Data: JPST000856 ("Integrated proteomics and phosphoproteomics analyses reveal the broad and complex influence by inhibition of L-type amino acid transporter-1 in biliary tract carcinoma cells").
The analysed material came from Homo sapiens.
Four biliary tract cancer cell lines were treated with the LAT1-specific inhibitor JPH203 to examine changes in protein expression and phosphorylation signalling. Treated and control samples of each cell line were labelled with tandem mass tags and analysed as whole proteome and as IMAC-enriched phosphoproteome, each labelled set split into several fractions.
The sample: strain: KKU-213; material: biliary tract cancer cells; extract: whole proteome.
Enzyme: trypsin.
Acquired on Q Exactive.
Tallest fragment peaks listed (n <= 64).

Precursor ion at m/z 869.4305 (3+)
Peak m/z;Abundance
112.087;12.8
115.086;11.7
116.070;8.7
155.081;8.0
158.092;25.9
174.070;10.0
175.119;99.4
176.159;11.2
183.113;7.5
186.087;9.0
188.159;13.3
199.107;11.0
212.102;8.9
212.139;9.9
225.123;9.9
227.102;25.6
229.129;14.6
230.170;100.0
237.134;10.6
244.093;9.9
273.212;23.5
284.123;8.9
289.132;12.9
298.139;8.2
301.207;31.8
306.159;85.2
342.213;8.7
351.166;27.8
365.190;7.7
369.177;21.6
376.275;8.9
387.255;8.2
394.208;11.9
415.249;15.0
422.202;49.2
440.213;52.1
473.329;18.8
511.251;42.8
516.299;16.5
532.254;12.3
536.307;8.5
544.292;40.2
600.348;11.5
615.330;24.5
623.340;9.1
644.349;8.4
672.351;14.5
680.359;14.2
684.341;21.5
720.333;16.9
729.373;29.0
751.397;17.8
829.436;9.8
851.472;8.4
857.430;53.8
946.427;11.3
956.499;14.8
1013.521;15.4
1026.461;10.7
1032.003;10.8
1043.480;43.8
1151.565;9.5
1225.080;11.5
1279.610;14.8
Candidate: (tmt)-ANEAGGQVGPEAPRPPETSPEMR
Posterior probability: 99%
Theoretical neutral mass: 2605.2758 Da
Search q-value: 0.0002
Source protein: EH domain-binding protein 1-like protein 1 (EHBP1L1, Q8N3D4)
Protein's organism: Homo sapiens
Assigned peaks:
m/z 175.119: y1
m/z 306.159: y2
m/z 532.254: y4
m/z 720.333: y6
m/z 946.427: y8
m/z 1043.480: y9
m/z 684.341: y12^2
m/z 1032.003: y20^2
m/z 301.207: b1
m/z 415.249: b2
m/z 544.292: b3
m/z 615.330: b4
m/z 672.351: b5
m/z 729.373: b6
m/z 857.430: b7
m/z 956.499: b8
m/z 1013.521: b9
m/z 158.092: y1-NH3
m/z 289.132: y2-NH3
m/z 1026.461: y9-NH3
m/z 1279.610: y11-NH3
m/z 273.212: a1
m/z 387.255: a2
m/z 516.299: a3
m/z 829.436: a7
m/z 155.081: int. GP
m/z 186.087: int. GQ
m/z 199.107: int. PE-CO
m/z 227.102: int. PE
m/z 244.093: int. NE
m/z 284.123: int. GPE
m/z 298.139: int. PEA
m/z 112.087: Imm-R-NH3
m/z 230.170: whole tag